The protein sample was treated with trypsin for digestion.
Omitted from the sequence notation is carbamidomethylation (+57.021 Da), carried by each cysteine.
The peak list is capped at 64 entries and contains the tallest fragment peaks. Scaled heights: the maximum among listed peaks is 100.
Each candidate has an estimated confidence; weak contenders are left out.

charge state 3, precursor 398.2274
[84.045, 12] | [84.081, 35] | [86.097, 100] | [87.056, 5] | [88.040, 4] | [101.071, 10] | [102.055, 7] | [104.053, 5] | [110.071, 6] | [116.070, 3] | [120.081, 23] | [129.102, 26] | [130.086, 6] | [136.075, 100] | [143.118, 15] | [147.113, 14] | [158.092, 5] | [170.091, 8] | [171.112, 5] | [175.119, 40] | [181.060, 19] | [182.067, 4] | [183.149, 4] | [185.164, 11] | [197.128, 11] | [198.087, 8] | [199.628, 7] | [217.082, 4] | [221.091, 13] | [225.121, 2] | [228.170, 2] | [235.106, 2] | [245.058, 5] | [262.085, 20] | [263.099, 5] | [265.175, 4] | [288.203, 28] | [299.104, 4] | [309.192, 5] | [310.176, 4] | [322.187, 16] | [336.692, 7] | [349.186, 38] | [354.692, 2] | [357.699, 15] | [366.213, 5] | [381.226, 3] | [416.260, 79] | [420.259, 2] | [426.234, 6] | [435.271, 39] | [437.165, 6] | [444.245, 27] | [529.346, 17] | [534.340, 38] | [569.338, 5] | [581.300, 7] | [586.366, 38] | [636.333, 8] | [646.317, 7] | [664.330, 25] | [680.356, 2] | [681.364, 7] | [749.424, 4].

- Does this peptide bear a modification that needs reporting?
  No.

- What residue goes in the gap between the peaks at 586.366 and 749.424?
  The spacing comes out at 163.058. That corresponds to tyrosine (Y), residue mass 163.063.

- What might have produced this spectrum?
  - KVSEYGLQLR - secure

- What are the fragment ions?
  {"84.045": "imm. E-H2O", "84.081": "imm. K-NH3", "86.097": "imm. L/I", "101.071": "imm. Q", "102.055": "imm. E", "136.075": "imm. Y", "143.118": "internal GL-CO", "158.092": "y1-NH3", "171.112": "internal GL", "175.119": "y1", "217.082": "internal SE", "221.091": "internal YG", "228.170": "b2", "265.175": "y4²⁺", "288.203": "y2", "416.260": "y3", "426.234": "b4-H2O", "437.165": "internal SEYG", "444.245": "b4", "529.346": "y4", "569.338": "y5-NH3", "586.366": "y5", "636.333": "a6", "646.317": "b6-H2O", "664.330": "b6", "749.424": "y6"}

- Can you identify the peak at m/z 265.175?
  The signal at m/z 265.175 is annotated y4²⁺: the last 4 residues (LQLR), charge 2+.

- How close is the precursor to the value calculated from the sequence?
  The calculated m/z equals 398.2277; accordingly, the error equals -0.7 ppm.